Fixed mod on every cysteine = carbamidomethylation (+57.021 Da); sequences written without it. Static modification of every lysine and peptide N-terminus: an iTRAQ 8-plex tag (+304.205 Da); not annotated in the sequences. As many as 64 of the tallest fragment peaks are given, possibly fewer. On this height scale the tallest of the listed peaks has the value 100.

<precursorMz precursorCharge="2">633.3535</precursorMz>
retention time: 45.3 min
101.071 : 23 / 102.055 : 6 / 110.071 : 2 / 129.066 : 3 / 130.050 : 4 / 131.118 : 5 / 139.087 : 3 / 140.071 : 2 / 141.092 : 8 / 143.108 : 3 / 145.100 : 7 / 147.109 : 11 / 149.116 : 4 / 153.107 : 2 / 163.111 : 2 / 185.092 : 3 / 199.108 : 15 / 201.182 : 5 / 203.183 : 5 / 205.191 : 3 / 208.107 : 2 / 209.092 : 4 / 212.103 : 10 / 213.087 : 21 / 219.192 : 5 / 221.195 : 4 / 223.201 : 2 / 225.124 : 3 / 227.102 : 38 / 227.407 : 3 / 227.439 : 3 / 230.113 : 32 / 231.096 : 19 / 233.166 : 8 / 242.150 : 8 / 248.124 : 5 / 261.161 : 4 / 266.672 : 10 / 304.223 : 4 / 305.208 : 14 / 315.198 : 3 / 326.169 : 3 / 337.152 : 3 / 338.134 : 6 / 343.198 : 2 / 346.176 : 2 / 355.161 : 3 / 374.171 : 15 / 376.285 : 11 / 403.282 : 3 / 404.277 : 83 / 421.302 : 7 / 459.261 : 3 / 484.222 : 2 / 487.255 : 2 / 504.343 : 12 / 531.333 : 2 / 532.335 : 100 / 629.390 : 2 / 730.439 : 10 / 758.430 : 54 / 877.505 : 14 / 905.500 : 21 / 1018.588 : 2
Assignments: 248.12 (y2 +QT); 404.28 (b1 +V); 532.34 (b2 +Q); 629.39 (b3 +P); 758.43 (b4 +E); 905.50 (b5 +F); 1018.59 (b6 +L); 102.06 (y1-18); 230.11 (y2-18); 231.10 (y2-17); 343.20 (y3-18); 376.29 (a1); 504.34 (a2); 730.44 (a4); 877.51 (a5); 199.11 (int(PE-28)); 209.09 (int(PE-18)); 227.10 (int(PE)); 233.17 (int(FL-28)); 242.15 (int(LQ)); 261.16 (int(FL)); 337.15 (int(QPE-18)); 355.16 (int(QPE)); 374.17 (int(PEF)); 487.26 (int(PEFL)); 101.07 (imm Q)
Peptide call: VQPEFLQT (98%)
Modified residues: only the fixed ones
Precursor mass error: -3.6 ppm
Backbone bonds with an ion: 6 of 7
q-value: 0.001
Order not shown by the fragments: Q7-T8

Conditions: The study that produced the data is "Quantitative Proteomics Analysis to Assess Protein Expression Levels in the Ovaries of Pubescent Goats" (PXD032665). Sample from Capra hircus. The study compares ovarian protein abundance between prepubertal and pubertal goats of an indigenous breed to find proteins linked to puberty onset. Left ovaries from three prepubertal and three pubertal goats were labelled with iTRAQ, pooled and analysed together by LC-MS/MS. Conditions of this sample: strain: Anhui white goat; material: ovary; itraq mix: prepubertal and pubertal ovaries. Digestion: trypsin. The experiment used Q Exactive HF as its mass spectrometer.